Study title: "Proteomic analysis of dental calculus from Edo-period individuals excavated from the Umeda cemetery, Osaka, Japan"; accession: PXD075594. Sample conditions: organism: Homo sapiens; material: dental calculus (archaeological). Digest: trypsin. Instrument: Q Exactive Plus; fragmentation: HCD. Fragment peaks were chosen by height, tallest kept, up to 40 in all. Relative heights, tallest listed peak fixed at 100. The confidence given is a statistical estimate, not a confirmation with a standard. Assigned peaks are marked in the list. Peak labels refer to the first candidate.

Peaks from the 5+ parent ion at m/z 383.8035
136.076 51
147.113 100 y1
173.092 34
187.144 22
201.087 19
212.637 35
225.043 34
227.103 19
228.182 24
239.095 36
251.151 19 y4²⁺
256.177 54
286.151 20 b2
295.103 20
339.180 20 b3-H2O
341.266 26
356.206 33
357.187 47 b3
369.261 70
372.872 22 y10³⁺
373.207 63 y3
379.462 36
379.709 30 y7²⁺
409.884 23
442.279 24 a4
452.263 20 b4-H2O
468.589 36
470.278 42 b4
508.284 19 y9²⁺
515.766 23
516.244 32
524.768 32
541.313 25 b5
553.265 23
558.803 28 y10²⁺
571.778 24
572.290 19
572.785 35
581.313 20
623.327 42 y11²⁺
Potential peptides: {"ERAIAEETTRAEGKPEK": "secure"}
Elemental formula: C79H135N25O30; Monoisotopic mass: 1913.9807 Da; Error: +0.2 ppm; Intensity explained: 40%